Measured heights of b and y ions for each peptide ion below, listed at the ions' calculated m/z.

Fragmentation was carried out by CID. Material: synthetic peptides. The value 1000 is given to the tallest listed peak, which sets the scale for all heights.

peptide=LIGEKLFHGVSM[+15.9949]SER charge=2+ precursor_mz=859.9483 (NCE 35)
284.197   52 b3
304.162   76 y2
391.179   87 y7²⁺
391.194   87 y3
401.247   88 b7²⁺
413.239   121 b4
498.287   114 b9²⁺
533.243   48 y9²⁺
538.229   83 y4
541.334   255 b5
589.785   58 y10²⁺
591.338   144 b11²⁺
625.261   397 y5
653.832   267 y11²⁺
654.419   549 b6
664.855   68 b12²⁺
708.371   130 b13²⁺
718.354   371 y12²⁺
724.329   86 y6
746.864   569 y13²⁺
772.893   282 b14²⁺
781.351   1000 y7
801.487   728 b7
803.406   272 y14²⁺
918.410   777 y8
938.546   962 b8
995.567   126 b9
1065.478   941 y9
1094.636   330 b10
1178.562   564 y10
1181.668   159 b11
1306.657   96 y11
1328.703   39 b12
1415.735   26 b13
1435.700   9 y12
1492.721   54 y13
1544.778   161 b14

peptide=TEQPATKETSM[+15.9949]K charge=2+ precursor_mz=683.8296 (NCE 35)
231.098   75 b2
359.156   106 b3
381.180   54 y3
456.209   53 b4
456.229   53 y8²⁺
482.228   127 y4
504.755   203 y9²⁺
537.259   157 b10²⁺
568.784   481 y10²⁺
611.271   88 y5
739.365   31 y6
756.389   89 b7
840.413   37 y7
885.431   212 b8
1008.503   1000 y9
1136.562   59 y10

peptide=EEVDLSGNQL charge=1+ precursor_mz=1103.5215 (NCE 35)
358.161   16 b3
374.203   23 y3
431.225   47 y4
473.188   10 b4
518.257   353 y5
586.272   130 b5
631.341   227 y6
673.304   170 b6
730.325   79 b7
746.368   253 y7
844.368   240 b8
845.436   203 y8
972.427   1000 b9
974.479   7 y9

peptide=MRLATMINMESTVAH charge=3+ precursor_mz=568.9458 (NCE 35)
201.120   9 b3²⁺
214.119   3 y4²⁺
227.114   49 y2
287.163   6 b5²⁺
288.149   9 b2
322.156   22 y6²⁺
326.182   122 y3
352.683   44 b6²⁺
387.676   220 y7²⁺
401.233   25 b3
409.225   256 b7²⁺
427.230   220 y4
444.698   385 y8²⁺
466.246   467 b8²⁺
472.270   66 b4
501.240   235 y9²⁺
514.262   795 y5
531.766   481 b9²⁺
573.318   47 b5
596.288   759 b10²⁺
617.284   60 y11²⁺
639.804   136 b11²⁺
643.305   716 y6
652.802   33 y12²⁺
690.328   104 b12²⁺
704.358   408 b6
709.344   27 y13²⁺
739.862   39 b13²⁺
774.345   1000 y7
775.380   570 b14²⁺
787.395   15 y14²⁺
817.442   365 b7
888.388   330 y8
931.485   193 b8
1001.472   18 y9
1062.526   41 b9
1132.513   3 y10
1191.568   1 b10
1417.681   1 y13

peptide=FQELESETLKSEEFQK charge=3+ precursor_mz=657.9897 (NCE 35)
276.134   86 b2
276.145   86 y4²⁺
340.666   1 y5²⁺
384.182   1 y6²⁺
405.177   27 b3
422.240   10 y3
448.230   4 y7²⁺
504.772   2 y8²⁺
518.261   10 b4
551.282   9 y4
555.295   17 y9²⁺
603.306   45 b10²⁺
619.817   6 y10²⁺
646.822   127 b11²⁺
663.333   18 y11²⁺
680.325   3 y5
711.343   2 b12²⁺
727.854   110 y12²⁺
734.336   2 b6
767.357   27 y6
775.865   7 b13²⁺
784.396   240 y13²⁺
848.917   1000 y14²⁺
849.399   1000 b14²⁺
863.378   2 b7
895.452   18 y7
912.947   41 y15²⁺
913.428   41 b15²⁺
964.426   2 b8
1008.536   2 y8
1077.510   2 b9
1109.584   2 y9
1205.605   1 b10
1238.626   1 y10
1292.637   1 b11
1325.658   1 y11
1421.679   1 b12
1454.701   1 y12
1550.722   1 b13

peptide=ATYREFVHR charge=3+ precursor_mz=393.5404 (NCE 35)
156.593   16 y2²⁺
173.092   87 b2
175.119   45 y1
206.127   19 y3²⁺
246.632   13 b4²⁺
279.661   62 y4²⁺
311.153   14 b5²⁺
312.178   196 y2
336.155   30 b3
344.182   4 y5²⁺
384.687   65 b6²⁺
411.246   152 y3
422.233   74 y6²⁺
434.222   12 b7²⁺
492.257   10 b4
502.751   39 b8²⁺
503.764   1000 y7²⁺
554.288   523 y8²⁺
558.315   23 y4
621.299   48 b5
687.357   5 y5
768.367   50 b6
867.436   17 b7

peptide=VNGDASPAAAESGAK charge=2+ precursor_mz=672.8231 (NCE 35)
214.119   31 b2
218.150   2 y2
271.140   16 b3
275.171   9 y3
317.164   1 y7²⁺
362.203   45 y4
386.167   50 b4
401.209   12 y9²⁺
457.204   44 b5
480.243   5 y11²⁺
491.246   93 y5
544.236   98 b6
562.283   120 y6
566.267   49 y13²⁺
623.289   50 y14²⁺
633.320   65 y7
641.289   7 b7
704.357   30 y8
712.326   16 b8
783.363   45 b9
801.410   1000 y9
854.400   27 b10
888.442   434 y10
959.479   193 y11
983.443   22 b11
1070.475   4 b12
1074.506   52 y12
1127.496   3 b13
1131.528   182 y13
1198.533   7 b14
1245.571   3 y14

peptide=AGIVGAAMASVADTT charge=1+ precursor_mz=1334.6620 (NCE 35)
398.240   2 b5
469.277   12 b6
506.246   3 y5
540.314   57 b7
593.278   13 y6
664.315   6 y7
671.354   138 b8
742.392   389 b9
795.355   62 y8
829.424   161 b10
866.392   35 y9
928.492   227 b11
937.430   4 y10
994.451   70 y11
999.529   298 b12
1093.519   33 y12
1114.556   354 b13
1206.604   17 y13
1215.604   1000 b14
1263.625   5 y14

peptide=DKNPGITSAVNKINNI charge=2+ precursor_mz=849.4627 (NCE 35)
244.129   49 b2
246.145   6 y2
358.172   201 b3
360.188   51 y3
407.209   2 b8²⁺
442.727   2 b9²⁺
443.261   1 y8²⁺
455.225   27 b4
473.272   48 y4
492.261   21 b10²⁺
512.246   18 b5
537.301   2 y10²⁺
549.283   8 b11²⁺
593.843   17 y11²⁺
601.367   120 y5
613.330   31 b12²⁺
622.354   19 y12²⁺
625.330   200 b6
669.872   79 b13²⁺
670.880   201 y13²⁺
715.410   304 y6
726.378   365 b7
726.894   365 b14²⁺
727.902   155 y14²⁺
783.915   450 b15²⁺
791.949   688 y15²⁺
813.410   77 b8
814.478   218 y7
884.447   93 b9
885.515   138 y8
972.547   245 y9
983.516   187 b10
1073.595   635 y10
1097.559   80 b11
1186.679   63 y11
1225.654   151 b12
1243.700   68 y12
1338.738   234 b13
1340.753   1000 y13
1452.781   29 b14
1454.796   124 y14

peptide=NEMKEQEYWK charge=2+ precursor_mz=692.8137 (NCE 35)
244.093   168 b2
333.192   209 y2
375.133   251 b3
377.182   6 y5²⁺
380.668   9 b6²⁺
445.190   19 b7²⁺
496.255   322 y3
503.228   46 b4
505.751   105 y7²⁺
526.721   10 b8²⁺
571.271   1000 y8²⁺
619.761   93 b9²⁺
625.298   160 y4
632.271   188 b5
635.792   85 y9²⁺
753.357   258 y5
760.329   59 b6
882.399   761 y6
889.372   163 b7
1010.494   528 y7
1052.435   209 b8
1141.535   352 y8
1238.515   150 b9
1270.577   7 y9